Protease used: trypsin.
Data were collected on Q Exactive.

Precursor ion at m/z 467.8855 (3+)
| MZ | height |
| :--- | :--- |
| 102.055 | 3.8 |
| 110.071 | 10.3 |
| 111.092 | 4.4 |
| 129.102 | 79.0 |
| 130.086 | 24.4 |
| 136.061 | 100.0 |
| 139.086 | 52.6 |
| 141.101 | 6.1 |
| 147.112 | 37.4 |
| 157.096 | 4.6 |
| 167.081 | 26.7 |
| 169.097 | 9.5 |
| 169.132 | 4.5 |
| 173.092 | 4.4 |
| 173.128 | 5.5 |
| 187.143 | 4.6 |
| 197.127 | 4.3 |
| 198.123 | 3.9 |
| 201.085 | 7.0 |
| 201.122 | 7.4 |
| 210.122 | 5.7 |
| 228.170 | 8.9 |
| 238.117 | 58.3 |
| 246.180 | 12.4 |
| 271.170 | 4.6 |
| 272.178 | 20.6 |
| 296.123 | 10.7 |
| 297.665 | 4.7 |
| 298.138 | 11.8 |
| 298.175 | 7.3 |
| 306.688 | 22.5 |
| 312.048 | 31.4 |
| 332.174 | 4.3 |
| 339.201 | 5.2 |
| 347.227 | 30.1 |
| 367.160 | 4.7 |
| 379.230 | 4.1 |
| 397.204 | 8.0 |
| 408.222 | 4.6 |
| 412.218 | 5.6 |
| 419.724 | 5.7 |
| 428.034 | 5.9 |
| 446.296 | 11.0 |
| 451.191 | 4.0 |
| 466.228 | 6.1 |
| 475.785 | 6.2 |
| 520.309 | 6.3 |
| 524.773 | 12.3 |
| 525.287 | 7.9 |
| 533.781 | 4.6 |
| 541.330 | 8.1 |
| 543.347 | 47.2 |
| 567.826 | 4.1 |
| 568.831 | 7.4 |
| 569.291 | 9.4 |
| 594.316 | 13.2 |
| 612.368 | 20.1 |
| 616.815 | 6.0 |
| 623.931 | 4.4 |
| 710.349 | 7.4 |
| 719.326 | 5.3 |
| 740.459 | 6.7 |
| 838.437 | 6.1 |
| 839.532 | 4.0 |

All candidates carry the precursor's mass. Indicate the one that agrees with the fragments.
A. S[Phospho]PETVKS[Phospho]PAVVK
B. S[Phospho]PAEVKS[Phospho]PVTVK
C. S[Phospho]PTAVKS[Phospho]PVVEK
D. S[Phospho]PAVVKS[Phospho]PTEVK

B (S[Phospho]PAEVKS[Phospho]PVTVK). Compare the matched b and y ions: 4 for A, 11 for B, 2 for C and 4 for D.

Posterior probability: 99%
Peak labels: 102.06 Imm-E, 129.10 y1-H2O, 130.09 y1-NH3, 141.10 int PA-CO, 147.11 y1, 167.08 b2-H3PO4, 169.10 int PA, 169.13 int PV-CO, 173.09 int AE-CO, 173.13 int VT-CO, 197.13 int PV, 201.09 int AE, 201.12 int VT, 228.17 y2-H2O, 238.12 b3-H3PO4, 246.18 y2, 272.18 y5 2+, 297.67 b6-H3PO4 2+, 298.14 int PAE, 298.18 int PVT, 306.69 y6-H3PO4 2+, 347.23 y3, 367.16 b4-H3PO4, 397.20 int PAEV, 412.22 y11 3+, 419.72 y7 2+, 446.30 y4, 466.23 b5-H3PO4, 520.31 y10-H3PO4 2+, 524.77 y9-H2O 2+, 533.78 y9 2+, 543.35 y5, 568.83 y11-H3PO4 2+, 569.29 y10 2+, 594.32 b6-H3PO4, 612.37 y6-H3PO4, 710.35 y6, 740.46 y7-H3PO4, 838.44 y7, 839.53 y8-H3PO4